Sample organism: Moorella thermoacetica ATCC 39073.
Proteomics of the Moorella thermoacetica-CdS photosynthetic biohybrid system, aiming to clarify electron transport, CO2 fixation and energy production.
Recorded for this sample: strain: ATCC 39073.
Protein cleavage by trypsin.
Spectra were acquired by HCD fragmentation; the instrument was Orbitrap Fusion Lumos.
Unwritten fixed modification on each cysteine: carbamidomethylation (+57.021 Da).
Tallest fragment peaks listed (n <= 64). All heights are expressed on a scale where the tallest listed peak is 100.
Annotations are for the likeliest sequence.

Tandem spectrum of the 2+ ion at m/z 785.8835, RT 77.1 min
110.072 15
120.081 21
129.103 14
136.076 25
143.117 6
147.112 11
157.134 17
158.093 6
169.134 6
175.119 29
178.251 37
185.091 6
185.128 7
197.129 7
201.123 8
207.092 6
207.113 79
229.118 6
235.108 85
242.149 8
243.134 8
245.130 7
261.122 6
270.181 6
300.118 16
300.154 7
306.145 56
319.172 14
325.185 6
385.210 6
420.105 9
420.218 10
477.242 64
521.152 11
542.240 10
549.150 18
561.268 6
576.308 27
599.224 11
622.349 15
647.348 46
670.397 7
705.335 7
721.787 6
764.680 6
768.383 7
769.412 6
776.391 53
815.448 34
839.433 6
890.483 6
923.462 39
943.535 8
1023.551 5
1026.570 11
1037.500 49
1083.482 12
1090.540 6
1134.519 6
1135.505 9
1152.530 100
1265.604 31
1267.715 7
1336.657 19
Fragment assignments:
120.081,Imm-F
157.134,AI-CO internal
158.093,y1-NH3
175.119,y1
185.128,AI internal
201.123,ID-CO internal
207.113,a2
229.118,ID internal
235.108,b2
300.154,AID internal
306.145,b3
319.172,y3
420.218,y4
477.242,y5
576.308,y6
647.348,y7
776.391,y8
923.462,y9
1037.500,y10
1134.519,b11-NH3
1135.505,y11-NH3
1152.530,y11
1265.604,y12
1336.657,y13
Candidates, best first: {"SFAIDNFEAVGTSGR": "99%"}
Modified residues: none; Formula: C68H103N19O24; Error: +6.4 ppm; Bond coverage: 12 of 14; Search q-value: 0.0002; Organism: Moorella thermoacetica; Termini: one end was not made by the enzyme; Residues whose order the peaks leave open: S1-F2, S13-G14